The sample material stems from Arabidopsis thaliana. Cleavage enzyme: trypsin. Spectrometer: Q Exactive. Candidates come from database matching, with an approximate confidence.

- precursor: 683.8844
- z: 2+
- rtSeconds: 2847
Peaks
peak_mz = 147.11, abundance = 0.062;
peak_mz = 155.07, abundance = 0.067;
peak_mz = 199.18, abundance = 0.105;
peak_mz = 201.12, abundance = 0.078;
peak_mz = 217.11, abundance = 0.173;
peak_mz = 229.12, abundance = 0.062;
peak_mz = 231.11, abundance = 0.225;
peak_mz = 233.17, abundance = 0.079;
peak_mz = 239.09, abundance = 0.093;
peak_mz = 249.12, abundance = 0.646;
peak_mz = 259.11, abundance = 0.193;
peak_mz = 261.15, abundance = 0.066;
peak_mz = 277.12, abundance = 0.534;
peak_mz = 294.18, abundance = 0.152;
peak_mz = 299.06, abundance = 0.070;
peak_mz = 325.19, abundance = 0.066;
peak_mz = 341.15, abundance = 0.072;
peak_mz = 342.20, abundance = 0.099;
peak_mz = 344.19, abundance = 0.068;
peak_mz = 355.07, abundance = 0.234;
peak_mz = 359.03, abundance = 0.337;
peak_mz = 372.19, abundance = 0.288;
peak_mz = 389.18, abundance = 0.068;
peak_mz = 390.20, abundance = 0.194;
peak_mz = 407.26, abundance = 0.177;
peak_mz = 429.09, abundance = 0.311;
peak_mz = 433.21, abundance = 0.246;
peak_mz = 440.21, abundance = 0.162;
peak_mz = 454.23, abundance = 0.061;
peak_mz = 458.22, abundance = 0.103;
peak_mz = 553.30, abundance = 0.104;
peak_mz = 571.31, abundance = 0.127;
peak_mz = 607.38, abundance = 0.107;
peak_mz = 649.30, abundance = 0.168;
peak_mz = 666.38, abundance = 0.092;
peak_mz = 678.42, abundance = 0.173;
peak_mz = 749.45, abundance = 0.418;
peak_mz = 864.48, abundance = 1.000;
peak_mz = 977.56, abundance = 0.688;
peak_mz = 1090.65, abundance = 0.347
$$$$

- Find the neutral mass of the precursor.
  The expression (m/z − 1.00728) × 2 evaluates to 1365.754 Da.

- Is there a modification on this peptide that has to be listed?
  No, nothing to report.

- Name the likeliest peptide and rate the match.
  {"EFLLDAATVIFK": 0.99}

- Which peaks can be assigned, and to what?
  - y1, 147.11
- y2, 294.18
- y3, 407.26
- y5, 607.38
- y6, 678.42
- y7, 749.45
- y8, 864.48
- y9, 977.56
- y10, 1090.65
- b2, 277.12
- b3, 390.20
- b2-H2O, 259.11
- b3-H2O, 372.19
- a2, 249.12
- internal TV, 201.12
- internal LD, 229.12
- internal LLD, 342.20

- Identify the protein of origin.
  Uncharacterized protein (At2g41960, A0A178VTC6), residues 441 to 452 (shared; other genes: 9).

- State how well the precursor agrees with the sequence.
  Referenced to the computed m/z of 683.8845, the error is -0.1 ppm.

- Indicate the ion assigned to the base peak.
  Ion y8 is the peak at m/z 864.48: the last 8 residues (DAATVIFK), charge 1+.

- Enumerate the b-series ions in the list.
  b2 and b3.